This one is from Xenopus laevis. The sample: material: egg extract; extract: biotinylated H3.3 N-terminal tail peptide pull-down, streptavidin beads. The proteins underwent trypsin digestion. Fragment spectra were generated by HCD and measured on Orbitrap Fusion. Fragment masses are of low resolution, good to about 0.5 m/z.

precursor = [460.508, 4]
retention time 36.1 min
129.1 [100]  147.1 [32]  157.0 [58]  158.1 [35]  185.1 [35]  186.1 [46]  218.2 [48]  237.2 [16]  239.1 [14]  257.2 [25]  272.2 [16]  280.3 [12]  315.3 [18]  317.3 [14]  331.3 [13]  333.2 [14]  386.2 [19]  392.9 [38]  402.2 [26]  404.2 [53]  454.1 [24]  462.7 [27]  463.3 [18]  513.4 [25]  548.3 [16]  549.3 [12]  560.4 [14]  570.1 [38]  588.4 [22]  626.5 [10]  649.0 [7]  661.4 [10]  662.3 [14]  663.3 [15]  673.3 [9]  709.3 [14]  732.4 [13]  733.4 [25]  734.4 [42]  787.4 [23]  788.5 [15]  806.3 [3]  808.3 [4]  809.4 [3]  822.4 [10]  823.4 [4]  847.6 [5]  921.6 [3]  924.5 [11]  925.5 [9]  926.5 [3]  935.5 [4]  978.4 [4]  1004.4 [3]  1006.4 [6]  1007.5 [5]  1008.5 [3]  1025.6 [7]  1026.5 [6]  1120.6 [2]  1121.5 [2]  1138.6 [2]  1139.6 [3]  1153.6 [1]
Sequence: AGKFPSLLTHNENLVAK [99%]
Modifications: none; Elemental formula: C83H135N23O24; Monoisotopic mass: 1838.0050 Da; Intensity explained: 35%; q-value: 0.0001
Peak annotations:
y1: 147.1
y2: 218.2
b3-18: 239.1
b3: 257.2
y3: 317.3
b4-18: 386.2
b4: 404.2
y8^2: 462.7
y9^2: 513.4
a6: 560.4
y10^2: 570.1
b6: 588.4
y11^2: 626.5
y6: 673.3
y7: 787.4
y8: 924.5
y9: 1025.6
y10-18: 1120.6
y10: 1138.6